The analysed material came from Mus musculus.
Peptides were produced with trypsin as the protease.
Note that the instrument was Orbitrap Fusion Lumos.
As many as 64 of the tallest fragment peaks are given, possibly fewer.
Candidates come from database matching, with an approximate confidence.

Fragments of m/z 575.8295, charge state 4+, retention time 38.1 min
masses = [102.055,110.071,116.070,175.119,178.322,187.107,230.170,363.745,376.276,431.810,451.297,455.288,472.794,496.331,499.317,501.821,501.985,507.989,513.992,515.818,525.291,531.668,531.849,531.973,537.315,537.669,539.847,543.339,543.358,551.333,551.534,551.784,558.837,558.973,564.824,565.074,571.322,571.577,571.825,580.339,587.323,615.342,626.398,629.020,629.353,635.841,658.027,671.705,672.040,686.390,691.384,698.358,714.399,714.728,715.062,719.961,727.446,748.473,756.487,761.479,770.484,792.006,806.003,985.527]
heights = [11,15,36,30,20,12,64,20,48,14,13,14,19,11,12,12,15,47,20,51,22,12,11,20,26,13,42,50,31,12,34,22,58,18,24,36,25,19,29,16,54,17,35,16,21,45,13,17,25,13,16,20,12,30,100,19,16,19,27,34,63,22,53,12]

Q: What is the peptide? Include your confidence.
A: {"[TMT6plex]-VGASK[TMT6plex]EEREETPIQLR": 0.99}

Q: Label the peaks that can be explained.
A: 102.055 -> immonium E, 175.119 -> y_1, 230.170 -> tag ion, 451.297 -> b_5^2, 515.818 -> b_6^2, 525.291 -> b_10^3, 558.973 -> b_11^3, 571.322 -> y_9^2, 571.577 -> parent-NH3^4, 571.825 -> b_7-NH3^2, 580.339 -> b_7^2, 615.342 -> y_13^3, 626.398 -> y_5, 629.020 -> b_13^3, 629.353 -> b_13^3 M+1, 635.841 -> y_10^2, 658.027 -> y_15^3, 671.705 -> b_14^3, 672.040 -> b_14^3 M+1, 714.399 -> b_9-NH3^2, 727.446 -> y_6, 985.527 -> y_8

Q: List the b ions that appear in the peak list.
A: b5, b6, b7, b10, b11, b13 and b14.